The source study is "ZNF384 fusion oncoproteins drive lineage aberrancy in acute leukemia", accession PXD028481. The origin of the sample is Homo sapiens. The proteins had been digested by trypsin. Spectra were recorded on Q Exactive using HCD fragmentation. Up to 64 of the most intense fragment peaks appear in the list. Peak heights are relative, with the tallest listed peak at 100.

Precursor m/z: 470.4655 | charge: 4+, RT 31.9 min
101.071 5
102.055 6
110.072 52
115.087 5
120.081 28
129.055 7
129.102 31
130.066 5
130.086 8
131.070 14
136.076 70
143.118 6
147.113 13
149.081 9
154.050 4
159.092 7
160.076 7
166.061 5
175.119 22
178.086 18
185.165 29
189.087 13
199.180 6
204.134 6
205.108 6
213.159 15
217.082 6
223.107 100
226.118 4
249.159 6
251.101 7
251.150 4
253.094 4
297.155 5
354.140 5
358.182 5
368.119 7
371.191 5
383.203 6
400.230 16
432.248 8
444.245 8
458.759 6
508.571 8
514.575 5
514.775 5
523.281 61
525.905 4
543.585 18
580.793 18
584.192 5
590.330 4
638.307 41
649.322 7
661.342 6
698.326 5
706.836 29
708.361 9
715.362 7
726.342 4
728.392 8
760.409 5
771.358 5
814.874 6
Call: SYSEHDDERVNFPQR
Posterior probability: 99%
Elemental formula: C79H115N25O29; Error: +1.9 ppm; Matched intensity: 65%; Cleavages seen: 11 of 14; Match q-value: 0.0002; Protein match: Nuclear RNA export factor 1 (NXF1, Q9UBU9); Residues: 7-21; Protein's organism: Homo sapiens; Measured neutral mass: 1877.833 Da; Residues whose order the peaks leave open: S1-Y2, N11-F12, P13-Q14
Assignments: 223.107 a2 | 136.076 Imm-Y | 523.281 y8²⁺ | 110.072 Imm-H | 638.307 y10²⁺ | 706.836 y11²⁺ | 120.081 Imm-F | 175.119 y1 | 543.585 y13³⁺ | 580.793 y9²⁺ | 400.230 y3 | 189.087 int(SE-CO) | 251.101 b2 | 368.119 int(HDD) | 458.759 y7²⁺ | 814.874 y13²⁺ | 217.082 int(SE) | 102.055 Imm-E | 661.342 y5 | 383.203 y3-NH3 | 101.071 Imm-Q | 514.575 y12³⁺ | 760.409 y6 | 771.358 y12²⁺ | 698.326 y11-NH3²⁺ | 354.140 int(SEH) | 253.094 int(HD) | 226.118 int(PQ)